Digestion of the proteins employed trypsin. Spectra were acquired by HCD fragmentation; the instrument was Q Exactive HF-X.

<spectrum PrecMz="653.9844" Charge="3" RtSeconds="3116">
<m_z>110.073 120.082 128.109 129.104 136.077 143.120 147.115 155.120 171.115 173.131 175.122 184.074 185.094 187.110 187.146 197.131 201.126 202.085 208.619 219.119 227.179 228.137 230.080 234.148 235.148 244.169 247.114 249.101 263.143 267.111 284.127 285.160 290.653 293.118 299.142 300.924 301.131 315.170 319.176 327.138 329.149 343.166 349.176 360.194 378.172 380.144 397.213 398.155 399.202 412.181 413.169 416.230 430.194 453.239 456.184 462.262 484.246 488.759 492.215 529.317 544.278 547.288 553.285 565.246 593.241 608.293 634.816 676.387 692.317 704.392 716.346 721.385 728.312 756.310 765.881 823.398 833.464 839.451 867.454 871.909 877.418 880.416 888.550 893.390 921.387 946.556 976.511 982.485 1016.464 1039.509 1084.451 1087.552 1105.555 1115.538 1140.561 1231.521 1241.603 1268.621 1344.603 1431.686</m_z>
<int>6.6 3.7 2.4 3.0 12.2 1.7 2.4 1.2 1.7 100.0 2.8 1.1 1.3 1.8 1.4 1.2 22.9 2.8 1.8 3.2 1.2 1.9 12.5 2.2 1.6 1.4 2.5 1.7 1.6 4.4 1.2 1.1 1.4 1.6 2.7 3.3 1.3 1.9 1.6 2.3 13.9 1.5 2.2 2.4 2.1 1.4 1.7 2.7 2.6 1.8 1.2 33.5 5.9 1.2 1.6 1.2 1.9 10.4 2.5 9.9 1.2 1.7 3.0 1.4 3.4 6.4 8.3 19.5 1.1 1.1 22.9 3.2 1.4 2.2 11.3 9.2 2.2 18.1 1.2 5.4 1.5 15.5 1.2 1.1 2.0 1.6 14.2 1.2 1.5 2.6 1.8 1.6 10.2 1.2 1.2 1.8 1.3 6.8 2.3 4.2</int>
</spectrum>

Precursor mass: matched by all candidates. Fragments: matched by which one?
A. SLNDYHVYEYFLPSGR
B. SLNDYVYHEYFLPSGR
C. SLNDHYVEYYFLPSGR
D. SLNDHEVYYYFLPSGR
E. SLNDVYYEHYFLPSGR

(E)

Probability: 90%
Marked peaks: {"imm(H)": 110.073, "imm(F)": 120.082, "imm(Y)": 136.077, "a2": 173.131, "y1": 175.122, "PS internal": 185.094, "b2": 201.126, "ND-CO internal": 202.085, "y4^2": 208.619, "LN internal": 228.137, "ND internal": 230.080, "VY-CO internal": 235.148, "VY internal": 263.143, "YE internal": 293.118, "YY-CO internal": 299.142, "HY internal": 301.131, "b3": 315.170, "y3": 319.176, "YY internal": 327.138, "NDV internal": 329.149, "LND internal": 343.166, "DVY internal": 378.172, "y4-NH3": 399.202, "b4-NH3": 413.169, "y4": 416.230, "b4": 430.194, "YYE internal": 456.184, "y8^2": 488.759, "NDVY internal": 492.215, "y5": 529.317, "y9-H2O^2": 544.278, "y9^2": 553.285, "YYEH internal": 593.241, "y10^2": 634.816, "y6": 676.387, "y11^2": 716.346, "y12^2": 765.881, "y13^2": 823.398, "y7": 839.451, "y14-NH3^2": 871.909, "y14^2": 880.416, "y8": 976.511, "y9-H2O": 1087.552, "y9": 1105.555, "y10": 1268.621, "y11": 1431.686}
Apparently also in the isolation window: HEMPIITTGDYELLDSK/3 at m/z 654.66, with y1 147.115, y2 234.148, b2 267.111, y3 349.176, b3 398.155, y4 462.262, b5 608.293, y6 704.392, y7 867.454, y8 982.485, y9 1039.509, y10 1140.561, y11 1241.603